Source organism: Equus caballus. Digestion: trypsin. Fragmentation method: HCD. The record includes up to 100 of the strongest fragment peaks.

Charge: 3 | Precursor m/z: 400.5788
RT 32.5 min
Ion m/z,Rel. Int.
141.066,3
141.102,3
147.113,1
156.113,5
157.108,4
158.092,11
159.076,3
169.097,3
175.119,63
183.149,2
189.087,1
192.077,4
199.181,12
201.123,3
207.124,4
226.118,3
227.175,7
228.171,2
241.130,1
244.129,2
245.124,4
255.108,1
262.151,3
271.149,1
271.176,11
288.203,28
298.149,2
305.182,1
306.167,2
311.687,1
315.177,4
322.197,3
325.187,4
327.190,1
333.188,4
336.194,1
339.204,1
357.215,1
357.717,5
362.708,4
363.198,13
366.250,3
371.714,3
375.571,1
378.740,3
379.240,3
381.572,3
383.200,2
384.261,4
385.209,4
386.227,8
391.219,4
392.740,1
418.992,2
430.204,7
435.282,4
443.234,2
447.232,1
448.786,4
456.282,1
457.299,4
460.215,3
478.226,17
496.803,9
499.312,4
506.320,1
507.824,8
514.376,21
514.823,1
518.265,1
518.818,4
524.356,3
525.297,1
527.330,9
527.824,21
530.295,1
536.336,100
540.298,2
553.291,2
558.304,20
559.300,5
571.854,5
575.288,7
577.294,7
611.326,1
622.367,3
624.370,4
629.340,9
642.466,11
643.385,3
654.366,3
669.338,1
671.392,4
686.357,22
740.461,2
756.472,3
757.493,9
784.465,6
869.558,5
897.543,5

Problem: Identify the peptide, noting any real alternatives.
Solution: GAGTRDKILIR
Match confidence: very strong

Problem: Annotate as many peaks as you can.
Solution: 141.066: internal GT-18 | 157.108: y1-18 | 158.092: a3 | 159.076: internal GT | 175.119: y1 | 199.181: internal IL-28 | 227.175: internal IL | 244.129: internal DK | 271.176: y2-17 | 288.203: y2 | 315.177: internal GTR | 357.215: internal DKI | 381.572: y10(3+) | 384.261: y3-17 | 391.219: b8-18(2+) | 430.204: internal GTRD | 443.234: b5 | 448.786: y7-17(2+) | 457.299: y7(2+) | 499.312: y8-17(2+) | 507.824: y8(2+) | 514.376: y4 | 527.330: y9-18(2+) | 527.824: y9-17(2+) | 536.336: y9(2+) | 571.854: y10(2+) | 642.466: y5 | 669.338: b7-17 | 686.357: b7 | 740.461: y6-17 | 757.493: y6
Likely co-fragmented peptide: VKVEPAVDTSR [z=3] - 228.171: b2 | 262.151: y2 | 363.198: y3 | 456.282: b4 | 478.226: y4 | 577.294: y5 | 624.370: b6